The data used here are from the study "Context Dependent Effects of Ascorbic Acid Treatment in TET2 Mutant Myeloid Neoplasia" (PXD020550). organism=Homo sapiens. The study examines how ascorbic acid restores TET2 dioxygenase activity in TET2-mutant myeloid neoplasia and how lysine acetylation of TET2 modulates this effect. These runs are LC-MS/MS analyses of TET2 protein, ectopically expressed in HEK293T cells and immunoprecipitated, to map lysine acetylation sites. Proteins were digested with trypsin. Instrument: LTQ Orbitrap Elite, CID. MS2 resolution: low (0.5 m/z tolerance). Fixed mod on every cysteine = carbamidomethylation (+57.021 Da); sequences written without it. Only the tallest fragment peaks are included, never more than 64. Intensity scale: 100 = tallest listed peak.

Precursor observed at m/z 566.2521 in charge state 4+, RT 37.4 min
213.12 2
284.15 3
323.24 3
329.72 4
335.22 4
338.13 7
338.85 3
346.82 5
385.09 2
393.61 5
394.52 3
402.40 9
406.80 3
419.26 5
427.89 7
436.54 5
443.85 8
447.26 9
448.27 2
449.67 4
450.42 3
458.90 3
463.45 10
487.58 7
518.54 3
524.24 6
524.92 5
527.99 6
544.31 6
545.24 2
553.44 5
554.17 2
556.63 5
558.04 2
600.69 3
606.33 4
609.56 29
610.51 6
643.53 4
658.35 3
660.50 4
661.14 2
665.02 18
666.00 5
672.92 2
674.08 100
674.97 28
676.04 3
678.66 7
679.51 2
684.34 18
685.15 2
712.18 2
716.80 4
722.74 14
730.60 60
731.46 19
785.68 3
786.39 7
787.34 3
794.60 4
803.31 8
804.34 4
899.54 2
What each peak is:
- b2, 213.12
- b3, 284.15
- y2, 335.22
- b7++, 402.40
- b4, 447.26
- b4 iso1, 448.27
- y7++, 463.45
- y9++, 609.56
- y10-H2O++, 665.02
- y10++, 674.08
- y16+++, 684.34
- y17+++, 722.74
- y11++, 730.60
- b7, 803.31
- b7 iso1, 804.34
Candidate peptides:
* PDAYNNQIEYEHRAPECR (very likely)
Modifications: only the fixed ones
Mass error: -5.6 ppm
Explained intensity: 55%
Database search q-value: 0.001
Source protein: Methylcytosine dioxygenase TET2 (TET2, Q6N021)
Taxon: Homo sapiens
Residues whose order the peaks leave open: N5-Q7, Y10-E11, H12-E16, C17-R18